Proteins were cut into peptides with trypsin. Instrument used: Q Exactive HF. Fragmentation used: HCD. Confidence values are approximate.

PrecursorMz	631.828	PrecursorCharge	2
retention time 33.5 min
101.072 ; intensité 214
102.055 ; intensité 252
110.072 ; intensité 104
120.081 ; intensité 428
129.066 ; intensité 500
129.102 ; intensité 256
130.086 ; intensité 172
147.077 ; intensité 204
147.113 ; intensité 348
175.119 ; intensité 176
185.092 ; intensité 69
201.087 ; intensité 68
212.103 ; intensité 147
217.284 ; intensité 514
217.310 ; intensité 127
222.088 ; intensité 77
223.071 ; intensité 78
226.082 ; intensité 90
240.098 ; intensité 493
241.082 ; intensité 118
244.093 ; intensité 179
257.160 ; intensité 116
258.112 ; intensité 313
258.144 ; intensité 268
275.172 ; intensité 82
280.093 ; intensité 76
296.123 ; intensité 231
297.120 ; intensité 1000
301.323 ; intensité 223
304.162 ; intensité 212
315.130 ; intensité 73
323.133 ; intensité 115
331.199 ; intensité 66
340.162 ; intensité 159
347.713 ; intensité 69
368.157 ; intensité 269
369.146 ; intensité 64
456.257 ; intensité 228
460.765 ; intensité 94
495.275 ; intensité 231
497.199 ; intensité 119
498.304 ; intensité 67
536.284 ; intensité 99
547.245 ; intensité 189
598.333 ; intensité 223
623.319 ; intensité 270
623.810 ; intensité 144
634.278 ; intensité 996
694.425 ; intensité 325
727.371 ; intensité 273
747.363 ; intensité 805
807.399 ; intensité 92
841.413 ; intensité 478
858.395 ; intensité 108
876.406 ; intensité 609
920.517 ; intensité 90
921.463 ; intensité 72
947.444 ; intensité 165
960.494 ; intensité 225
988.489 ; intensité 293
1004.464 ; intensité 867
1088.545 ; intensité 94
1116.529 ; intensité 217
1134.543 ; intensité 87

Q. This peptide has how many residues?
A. Length: 11 residues.

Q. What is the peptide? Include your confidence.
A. RLADAAENFQK
Conf.: 99%

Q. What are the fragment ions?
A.
immonium Q	101.07
immonium E	102.06
immonium F	120.08
y1-H2O+	129.10
y1-NH3+	130.09
y1+	147.11
y2-H2O+	257.16
y2-NH3+	258.14
y2+	275.17
internal AEN-H2O	297.12
internal AEN	315.13
b4+	456.26
y4+	536.28
b6+	598.33
precursor-NH3++	623.32
b7+	727.37
y7+	807.40
b8+	841.41
a9+	960.49
b9+	988.49
y10-H2O+	1088.55
b10+	1116.53

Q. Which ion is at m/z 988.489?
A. That peak, m/z 988.489, is b9+: the first 9 residues (RLADAAENF), charge 1+.